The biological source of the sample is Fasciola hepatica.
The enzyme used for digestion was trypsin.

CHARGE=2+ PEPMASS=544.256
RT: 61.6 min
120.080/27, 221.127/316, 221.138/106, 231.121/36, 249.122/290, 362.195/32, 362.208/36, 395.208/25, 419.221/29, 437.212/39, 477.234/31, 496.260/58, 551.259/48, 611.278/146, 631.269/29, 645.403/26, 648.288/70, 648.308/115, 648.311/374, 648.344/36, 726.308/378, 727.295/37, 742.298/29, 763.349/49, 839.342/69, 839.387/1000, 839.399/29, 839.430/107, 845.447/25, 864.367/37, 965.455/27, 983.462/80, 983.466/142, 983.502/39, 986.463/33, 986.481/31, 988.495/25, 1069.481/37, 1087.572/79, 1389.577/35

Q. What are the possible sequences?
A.
  TFLDDTYGR, probability 99%

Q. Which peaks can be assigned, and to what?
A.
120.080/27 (imm. F), 221.127/316 (a2), 221.138/106 (unassigned), 231.121/36 (unassigned), 249.122/290 (b2), 362.195/32 (unassigned), 362.208/36 (b3), 395.208/25 (y3), 419.221/29 (unassigned), 437.212/39 (unassigned), 477.234/31 (b4), 496.260/58 (y4), 551.259/48 (unassigned), 611.278/146 (y5), 631.269/29 (unassigned), 645.403/26 (unassigned), 648.288/70 (unassigned), 648.308/115 (unassigned), 648.311/374 (unassigned), 648.344/36 (unassigned), 726.308/378 (y6), 727.295/37 (unassigned), 742.298/29 (unassigned), 763.349/49 (unassigned), 839.342/69 (unassigned), 839.387/1000 (y7), 839.399/29 (unassigned), 839.430/107 (unassigned), 845.447/25 (unassigned), 864.367/37 (unassigned), 965.455/27 (unassigned), 983.462/80 (unassigned), 983.466/142 (unassigned), 983.502/39 (unassigned), 986.463/33 (y8), 986.481/31 (unassigned), 988.495/25 (unassigned), 1069.481/37 (unassigned), 1087.572/79 (unassigned), 1389.577/35 (unassigned)

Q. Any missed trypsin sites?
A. Zero missed sites.